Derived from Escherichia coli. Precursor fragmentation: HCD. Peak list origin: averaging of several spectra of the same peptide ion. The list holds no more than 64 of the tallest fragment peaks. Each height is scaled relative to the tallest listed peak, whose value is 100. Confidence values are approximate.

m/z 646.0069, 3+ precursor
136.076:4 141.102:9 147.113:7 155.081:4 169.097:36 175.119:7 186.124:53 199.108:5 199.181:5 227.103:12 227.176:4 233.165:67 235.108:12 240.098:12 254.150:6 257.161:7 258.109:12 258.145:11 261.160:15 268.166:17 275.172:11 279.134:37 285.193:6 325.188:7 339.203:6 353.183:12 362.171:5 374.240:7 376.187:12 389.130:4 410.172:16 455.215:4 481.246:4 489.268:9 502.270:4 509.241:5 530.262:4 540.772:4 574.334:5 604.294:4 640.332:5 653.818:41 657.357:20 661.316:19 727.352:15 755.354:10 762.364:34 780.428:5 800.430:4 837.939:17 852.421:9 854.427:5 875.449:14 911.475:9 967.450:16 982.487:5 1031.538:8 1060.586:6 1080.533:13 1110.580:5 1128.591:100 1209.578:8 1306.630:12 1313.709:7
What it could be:
* IFDFVK(+58.01)PGVITGDDVQK	99%
Modified residues: carboxymethylation on K6; Molecular formula: C89H138N20O28; Monoisotopic mass: 1934.9989 Da; Bond coverage: 12 of 16; Stretches of unproven order: I1-F2, F4-K6, G8-V9
Peak identities:
- y1, 147.113
- y2, 275.172
- y3, 374.240
- y4, 489.268
- y5, 604.294
- y6, 661.316
- y7, 762.364
- y8, 875.449
- y10, 1031.538
- y11, 1128.591
- b2, 261.160
- b3, 376.187
- y2-H2O, 257.161
- y2-NH3, 258.145
- y11-H2O, 1110.580
- a2, 233.165
- prec-NH3+++, 640.332
- PGV internal, 254.150
- DFV internal, 362.171
- TGDD internal, 389.130
- FDF internal, 410.172
- FDFV internal, 509.241